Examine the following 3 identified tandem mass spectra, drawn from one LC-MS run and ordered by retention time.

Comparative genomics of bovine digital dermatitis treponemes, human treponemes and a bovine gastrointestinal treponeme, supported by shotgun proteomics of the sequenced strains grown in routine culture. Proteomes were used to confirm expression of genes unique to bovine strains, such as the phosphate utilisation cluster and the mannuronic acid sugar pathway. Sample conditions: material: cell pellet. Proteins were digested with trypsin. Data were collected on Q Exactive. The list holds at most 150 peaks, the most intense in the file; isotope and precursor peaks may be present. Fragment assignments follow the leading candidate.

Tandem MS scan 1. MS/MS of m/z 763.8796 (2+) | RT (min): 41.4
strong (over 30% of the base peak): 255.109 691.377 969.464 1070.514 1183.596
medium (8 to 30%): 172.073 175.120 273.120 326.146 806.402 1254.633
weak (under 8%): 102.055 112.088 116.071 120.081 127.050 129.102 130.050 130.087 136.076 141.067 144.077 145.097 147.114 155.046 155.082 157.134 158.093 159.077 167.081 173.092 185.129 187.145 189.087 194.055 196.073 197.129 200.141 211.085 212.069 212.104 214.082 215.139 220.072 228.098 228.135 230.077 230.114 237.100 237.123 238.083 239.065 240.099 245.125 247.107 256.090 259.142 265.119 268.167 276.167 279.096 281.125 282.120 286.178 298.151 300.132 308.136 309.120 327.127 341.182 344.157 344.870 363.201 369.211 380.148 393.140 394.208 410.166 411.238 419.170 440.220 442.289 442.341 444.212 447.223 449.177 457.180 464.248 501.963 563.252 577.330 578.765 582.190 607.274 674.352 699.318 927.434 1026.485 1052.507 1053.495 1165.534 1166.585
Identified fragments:
112.09  immonium R-NH3
136.08  immonium Y
141.07  GT-H2O internal
144.08  a2
145.10  TA-CO internal
155.05  b2-NH3
155.08  TA-H2O internal
157.13  AI-CO internal
158.09  y1-NH3
159.08  GT internal
172.07  b2
173.09  TA internal
175.12  y1
185.13  AI internal
187.15  IT-CO internal
189.09  TS internal
197.13  IT-H2O internal
200.14  NL-CO internal
212.10  GTA-H2O internal
215.14  IT internal
228.14  NL internal
230.08  DN internal
230.11  GTA internal
237.12  TY-CO internal
245.13  a3
247.11  TY-H2O internal
255.11  b3-H2O
256.09  b3-NH3
259.14  y2-NH3
265.12  TY internal
268.17  TAI-H2O internal
273.12  b3
276.17  y2
279.10  YD internal
286.18  TAI internal
326.15  b4-H2O
327.13  b4-NH3
344.16  b4
363.20  y3
380.15  TYD internal
393.14  YDN internal
440.22  b5-NH3
444.21  DNLT internal
447.22  y4-NH3
464.25  y4
577.33  y5
674.35  y6-NH3
691.38  y6
806.40  y7
969.46  y8
1052.51  y9-H2O
1053.50  y9-NH3
1070.51  y9
1166.59  y10-NH3
1183.60  y10
1254.63  y11
Interpretation: NGTAITYDNLTSTR
Match probability: 99%
Cleavages seen: 12 of 13

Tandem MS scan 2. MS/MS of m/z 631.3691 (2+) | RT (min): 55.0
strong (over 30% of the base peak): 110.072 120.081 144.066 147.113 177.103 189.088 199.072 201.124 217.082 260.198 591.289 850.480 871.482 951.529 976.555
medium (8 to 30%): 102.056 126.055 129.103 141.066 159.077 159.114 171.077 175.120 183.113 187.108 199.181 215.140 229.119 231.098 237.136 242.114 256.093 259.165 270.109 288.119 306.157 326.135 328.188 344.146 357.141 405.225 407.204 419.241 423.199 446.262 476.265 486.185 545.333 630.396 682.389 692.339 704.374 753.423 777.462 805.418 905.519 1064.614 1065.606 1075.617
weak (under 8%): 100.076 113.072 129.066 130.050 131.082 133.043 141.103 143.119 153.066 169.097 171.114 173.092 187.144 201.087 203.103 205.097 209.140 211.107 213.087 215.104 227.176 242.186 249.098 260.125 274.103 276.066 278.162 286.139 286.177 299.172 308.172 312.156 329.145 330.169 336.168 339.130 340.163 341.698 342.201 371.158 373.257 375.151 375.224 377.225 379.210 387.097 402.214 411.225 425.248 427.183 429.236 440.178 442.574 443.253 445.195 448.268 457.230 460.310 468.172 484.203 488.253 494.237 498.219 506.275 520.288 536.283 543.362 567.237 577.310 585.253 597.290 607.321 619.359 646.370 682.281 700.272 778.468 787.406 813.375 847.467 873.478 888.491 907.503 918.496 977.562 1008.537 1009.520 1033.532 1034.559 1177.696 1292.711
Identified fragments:
120.08  immonium F
159.11  a2
169.10  b2-H2O
175.12  y1
187.11  b2
286.18  b3
373.26  y3
543.36  y5
777.46  y7
778.47  y7 isotope
871.48  b9-H2O
888.49  y8-NH3
905.52  y8
976.56  y9
977.56  y9 isotope
1075.62  y10
Interpretation: SVVAQFSGIVVR
Match probability: 99%
Cleavages seen: 7 of 11
Further peaks fit a co-eluting peptide: DTGTEVDILTPAHVADIK (3+, m/z 632.33): y1 147.11, b2 217.08, y2 260.20, b3 274.10, b4 375.15, y3 375.22, y4 446.26, y5 545.33, y6 682.39, y7 753.42, y8 850.48, y9 951.53, y10 1064.61, y11 1177.70

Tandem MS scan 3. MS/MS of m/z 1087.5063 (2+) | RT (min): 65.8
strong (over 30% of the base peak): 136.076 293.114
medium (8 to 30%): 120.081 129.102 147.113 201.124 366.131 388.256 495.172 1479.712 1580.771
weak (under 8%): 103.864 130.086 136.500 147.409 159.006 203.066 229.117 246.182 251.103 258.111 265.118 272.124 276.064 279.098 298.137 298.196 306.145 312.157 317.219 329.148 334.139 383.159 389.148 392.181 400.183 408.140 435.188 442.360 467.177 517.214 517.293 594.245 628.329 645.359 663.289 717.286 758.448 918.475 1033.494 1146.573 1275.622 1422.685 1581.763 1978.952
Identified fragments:
120.08  immonium F
129.10  y1-H2O
130.09  y1-NH3
136.08  immonium Y
147.11  y1
201.12  VT internal
203.07  b2
229.12  EV internal
246.18  y2
251.10  DY-CO internal
265.12  YE-CO internal
272.12  EAA internal
276.06  DC[Carbamidomethyl] internal
279.10  DY internal
293.11  YE internal
306.15  TGF internal
317.22  y3
329.15  QEA internal
334.14  GFE internal
366.13  b3
388.26  y4
389.15  LDC[Carbamidomethyl] internal
392.18  YEV internal
400.18  QEAA internal
408.14  DYE internal
435.19  TGFE internal
467.18  a4
495.17  b4
517.29  y5
594.25  b5
628.33  y6-NH3
645.36  y6
758.45  y7
918.48  y8
1033.49  y9
1146.57  y10
1275.62  y11
1422.69  y12
1479.71  y13
1580.77  y14
1581.76  y14 isotope
Interpretation: SDYEVTGFELDC[Carbamidomethyl]LQEAAVK
Match probability: 99%
Cleavages seen: 17 of 18